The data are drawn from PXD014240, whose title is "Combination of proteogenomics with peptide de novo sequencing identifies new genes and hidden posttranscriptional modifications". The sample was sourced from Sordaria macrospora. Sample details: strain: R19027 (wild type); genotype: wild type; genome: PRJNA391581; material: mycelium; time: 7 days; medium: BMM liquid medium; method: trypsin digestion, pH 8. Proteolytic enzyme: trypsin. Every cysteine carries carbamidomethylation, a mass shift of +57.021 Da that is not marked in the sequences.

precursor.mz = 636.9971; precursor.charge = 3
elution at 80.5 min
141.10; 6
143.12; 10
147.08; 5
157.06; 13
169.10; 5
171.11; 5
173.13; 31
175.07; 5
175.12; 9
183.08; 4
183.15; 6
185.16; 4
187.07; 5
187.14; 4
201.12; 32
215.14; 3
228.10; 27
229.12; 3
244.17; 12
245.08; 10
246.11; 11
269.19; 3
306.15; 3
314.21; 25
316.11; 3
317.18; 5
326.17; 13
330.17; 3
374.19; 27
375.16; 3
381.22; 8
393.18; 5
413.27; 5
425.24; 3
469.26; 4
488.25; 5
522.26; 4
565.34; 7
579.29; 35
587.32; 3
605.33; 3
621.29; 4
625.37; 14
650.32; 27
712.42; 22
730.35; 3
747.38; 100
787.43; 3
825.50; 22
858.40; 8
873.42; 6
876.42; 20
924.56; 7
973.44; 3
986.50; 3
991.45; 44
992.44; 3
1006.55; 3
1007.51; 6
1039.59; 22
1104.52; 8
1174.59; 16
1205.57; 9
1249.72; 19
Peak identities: 169.10 PA internal; 173.13 a2; 175.12 y1; 187.14 TI-CO internal; 201.12 b2; 215.14 TI internal; 229.12 ID internal; 245.08 DE internal; 306.15 GFT internal; 314.21 b3; 330.17 TID internal; 374.19 y7²⁺; 393.18 SGFT internal; 413.27 b4; 522.26 y4; 579.29 y5; 650.32 y6; 730.35 y7-NH3; 747.38 y7; 787.43 b8-H2O; 858.40 y8-H2O; 876.42 y8; 973.44 y9-H2O; 991.45 y9; 1205.57 y11
ID: SLLVSGFTIDEPAGFAER
Reliability: 99%
Molecular formula: C86H133N21O28 | Theoretical neutral mass: 1907.9629 Da | Precursor error: +3.4 ppm | Explained intensity: 56% | Bonds covered: 11 of 17 | Precursor neutral mass: 1907.969 Da